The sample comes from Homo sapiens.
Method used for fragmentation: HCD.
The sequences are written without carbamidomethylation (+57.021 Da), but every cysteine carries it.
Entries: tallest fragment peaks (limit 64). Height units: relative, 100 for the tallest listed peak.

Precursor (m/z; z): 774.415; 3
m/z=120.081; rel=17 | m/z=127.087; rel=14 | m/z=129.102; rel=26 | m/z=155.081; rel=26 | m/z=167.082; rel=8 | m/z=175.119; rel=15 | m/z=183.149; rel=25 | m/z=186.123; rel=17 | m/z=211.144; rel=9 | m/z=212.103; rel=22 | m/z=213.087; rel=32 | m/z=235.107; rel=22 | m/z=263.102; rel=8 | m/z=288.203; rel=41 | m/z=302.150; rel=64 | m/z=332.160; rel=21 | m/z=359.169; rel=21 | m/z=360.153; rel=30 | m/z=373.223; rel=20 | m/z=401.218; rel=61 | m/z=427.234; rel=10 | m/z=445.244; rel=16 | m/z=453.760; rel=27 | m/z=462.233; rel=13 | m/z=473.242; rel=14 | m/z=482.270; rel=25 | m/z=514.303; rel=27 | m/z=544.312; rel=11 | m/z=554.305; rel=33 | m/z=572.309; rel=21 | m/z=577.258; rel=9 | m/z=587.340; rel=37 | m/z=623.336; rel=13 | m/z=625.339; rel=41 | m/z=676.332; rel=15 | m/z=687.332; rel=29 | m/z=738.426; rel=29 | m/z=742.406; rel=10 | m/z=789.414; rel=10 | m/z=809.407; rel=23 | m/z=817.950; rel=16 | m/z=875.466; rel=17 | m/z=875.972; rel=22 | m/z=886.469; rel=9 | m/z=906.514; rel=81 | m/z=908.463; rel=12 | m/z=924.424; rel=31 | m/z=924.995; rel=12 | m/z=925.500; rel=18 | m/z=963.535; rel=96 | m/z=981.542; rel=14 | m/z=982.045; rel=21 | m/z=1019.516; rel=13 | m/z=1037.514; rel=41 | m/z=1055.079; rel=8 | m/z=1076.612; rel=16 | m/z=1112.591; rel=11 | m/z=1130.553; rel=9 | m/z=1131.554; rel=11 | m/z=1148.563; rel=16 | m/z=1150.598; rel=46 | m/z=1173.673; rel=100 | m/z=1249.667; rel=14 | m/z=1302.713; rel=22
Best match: PN[Deamidated]FLVDFGKEPLGPALAHELR
Assignment confidence: 0.99
Not ruled out: none
Calculated monoisotopic mass: 2320.2216 Da
Explained intensity: 69%
Protein: Methanethiol oxidase (SELENBP1, Q13228)
Fragment assignments: 175.119 (y1) | 288.203 (y2) | 554.305 (y4) | 625.339 (y5) | 738.426 (y6) | 906.514 (y8) | 453.760 (y8²⁺) | 963.535 (y9) | 482.270 (y9²⁺) | 1076.612 (y10) | 1173.673 (y11) | 587.340 (y11²⁺) | 1302.713 (y12) | 817.950 (y15²⁺) | 875.466 (y16²⁺) | 924.995 (y17²⁺) | 981.542 (y18²⁺) | 1055.079 (y19²⁺) | 1112.591 (y20²⁺) | 213.087 (b2) | 360.153 (b3) | 473.242 (b4) | 572.309 (b5) | 687.332 (b6) | 1019.516 (b9) | 1148.563 (b10) | 445.244 (y8-NH3²⁺) | 1130.553 (b10-H2O) | 332.160 (a3) | 544.312 (a5) | 127.087 (internal-GP-CO) | 155.081 (internal-GP) | 183.149 (internal-PL-CO) | 186.123 (internal-GK) | 211.144 (internal-PL) | 235.107 (internal-N[Deamidated]F-CO) | 263.102 (internal-N[Deamidated]F) | 462.233 (internal-FGKE) | 120.081 (immonium F) | 875.972 (y16²⁺ iso1) | 925.500 (y17²⁺ iso1) | 982.045 (y18²⁺ iso1) | 1131.554 (b10-H2O iso1)